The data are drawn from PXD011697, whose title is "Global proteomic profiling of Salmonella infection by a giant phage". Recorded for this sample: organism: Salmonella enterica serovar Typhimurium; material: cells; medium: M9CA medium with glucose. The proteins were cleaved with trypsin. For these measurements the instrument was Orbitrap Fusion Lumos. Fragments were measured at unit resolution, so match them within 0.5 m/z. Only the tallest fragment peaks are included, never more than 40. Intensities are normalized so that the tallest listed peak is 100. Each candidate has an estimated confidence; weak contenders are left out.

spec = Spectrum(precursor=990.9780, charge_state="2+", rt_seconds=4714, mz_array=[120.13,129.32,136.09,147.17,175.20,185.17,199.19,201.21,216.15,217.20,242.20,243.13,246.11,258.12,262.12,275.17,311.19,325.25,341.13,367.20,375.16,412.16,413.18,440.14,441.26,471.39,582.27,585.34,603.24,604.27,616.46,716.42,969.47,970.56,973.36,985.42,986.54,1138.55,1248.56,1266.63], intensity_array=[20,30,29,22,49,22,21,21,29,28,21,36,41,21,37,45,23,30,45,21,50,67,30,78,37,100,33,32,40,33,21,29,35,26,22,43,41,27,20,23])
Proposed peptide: (-17.03)-QDNVYLQC(+57.02)FDVAELKR
Confidence: very likely
Molecular formula: C87H133N23O28S
Matched intensity: 34%
Bond coverage: 7 of 15
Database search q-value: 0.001
Precursor neutral mass: 1979.941 Da
Peaks accounted for:
mz,ion
120.13,imm F
136.09,imm Y
175.20,y1
199.19,a2
341.13,b3
412.16,a4
440.14,b4
585.34,b5-H2O
603.24,b5
616.46,y5
716.42,b6
1248.56,b10-H2O or y10-NH3
1266.63,b10